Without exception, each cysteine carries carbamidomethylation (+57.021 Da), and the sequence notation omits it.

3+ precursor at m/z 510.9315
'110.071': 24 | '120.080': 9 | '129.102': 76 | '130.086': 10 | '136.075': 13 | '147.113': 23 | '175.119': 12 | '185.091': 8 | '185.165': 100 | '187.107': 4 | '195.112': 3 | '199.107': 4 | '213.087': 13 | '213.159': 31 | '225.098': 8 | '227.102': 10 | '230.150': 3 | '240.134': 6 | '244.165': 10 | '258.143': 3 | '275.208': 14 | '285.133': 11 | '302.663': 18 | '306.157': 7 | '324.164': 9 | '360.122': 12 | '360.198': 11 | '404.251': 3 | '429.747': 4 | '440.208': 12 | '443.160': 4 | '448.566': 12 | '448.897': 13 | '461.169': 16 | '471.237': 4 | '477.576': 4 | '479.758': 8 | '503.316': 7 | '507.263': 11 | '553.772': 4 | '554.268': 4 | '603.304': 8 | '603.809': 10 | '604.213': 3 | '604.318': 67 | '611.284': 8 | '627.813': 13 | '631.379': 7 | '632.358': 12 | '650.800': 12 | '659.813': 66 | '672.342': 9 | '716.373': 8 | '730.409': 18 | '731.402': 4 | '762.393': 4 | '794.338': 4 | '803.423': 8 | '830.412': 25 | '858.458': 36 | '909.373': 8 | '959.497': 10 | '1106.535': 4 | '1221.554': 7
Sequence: IVPDM[Oxidation]TPEEVEKK
Estimated confidence: confident
Modified residues: oxidation on M5
Molecular formula: C66H111N15O24S
Calculated mass: 1529.7647 Da
Error: +5.2 ppm
Explained intensity: 53%
Bond coverage: 10 of 12
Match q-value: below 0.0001
Source protein: Peptidase M20 dimerisation domain-containing protein (A0A7M7HCK2)
Order not shown by the fragments: I1-V2, P7-E8
Peak identities:
- y1-H2O, 129.10
- y1-NH3, 130.09
- y1, 147.11
- a2, 185.17
- b2, 213.16
- y2, 275.21
- int. PDM[Oxidation], 360.12
- y3, 404.25
- y11+++, 440.21
- int. PDM[Oxidation]T, 461.17
- y4, 503.32
- y9++, 553.77
- b5-H2O, 554.27
- y10++, 611.28
- y11-CH4SO++, 627.81
- y5, 632.36
- y11-H2O++, 650.80
- y11++, 659.81
- y7, 858.46
- y8, 959.50
- y9, 1106.54
- y10, 1221.55

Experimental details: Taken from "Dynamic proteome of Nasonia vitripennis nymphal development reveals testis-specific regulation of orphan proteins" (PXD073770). Sample species: Nasonia vitripennis. For digestion, trypsin was used. Spectra from Q Exactive HF.